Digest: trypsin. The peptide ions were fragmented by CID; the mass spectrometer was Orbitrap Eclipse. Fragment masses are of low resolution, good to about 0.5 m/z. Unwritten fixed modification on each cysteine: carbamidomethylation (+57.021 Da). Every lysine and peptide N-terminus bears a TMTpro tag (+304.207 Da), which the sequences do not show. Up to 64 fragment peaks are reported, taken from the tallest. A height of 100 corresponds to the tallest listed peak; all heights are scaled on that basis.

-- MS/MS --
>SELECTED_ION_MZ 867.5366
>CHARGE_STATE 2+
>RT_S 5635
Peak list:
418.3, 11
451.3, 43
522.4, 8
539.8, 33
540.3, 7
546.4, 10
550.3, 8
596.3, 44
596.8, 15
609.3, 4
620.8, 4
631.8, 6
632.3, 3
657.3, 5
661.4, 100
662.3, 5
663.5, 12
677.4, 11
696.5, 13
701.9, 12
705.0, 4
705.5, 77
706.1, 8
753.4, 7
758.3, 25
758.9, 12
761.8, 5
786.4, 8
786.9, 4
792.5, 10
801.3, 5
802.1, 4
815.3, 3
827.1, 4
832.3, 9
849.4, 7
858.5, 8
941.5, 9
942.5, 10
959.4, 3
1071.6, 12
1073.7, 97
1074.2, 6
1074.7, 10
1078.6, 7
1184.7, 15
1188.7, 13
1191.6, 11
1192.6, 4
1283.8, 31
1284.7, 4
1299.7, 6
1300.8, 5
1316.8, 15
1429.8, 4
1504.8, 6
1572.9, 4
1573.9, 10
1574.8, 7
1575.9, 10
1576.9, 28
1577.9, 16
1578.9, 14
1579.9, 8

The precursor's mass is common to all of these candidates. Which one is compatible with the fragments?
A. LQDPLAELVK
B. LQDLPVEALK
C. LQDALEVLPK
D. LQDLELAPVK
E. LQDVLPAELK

Select A (LQDPLAELVK). b and y ions matched: 15 for A, 8 for B, 8 for C, 10 for D and 8 for E.

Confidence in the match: near certain, 99%
Assigned peaks: 451.3: y1 | 550.3: y2 | 663.5: y3 | 792.5: y4 | 1073.7: y7 | 1188.7: y8 | 1316.8: y9 | 418.3: b1 | 546.4: b2 | 661.4: b3 | 758.3: b4 | 942.5: b6 | 1071.6: b7 | 1184.7: b8 | 1283.8: b9 | 1299.7: y9-NH3 | 858.5: precursor-H2O²⁺ | 662.3: b3 M+1 | 1284.7: b9 M+1 | 1300.8: y9-NH3 M+1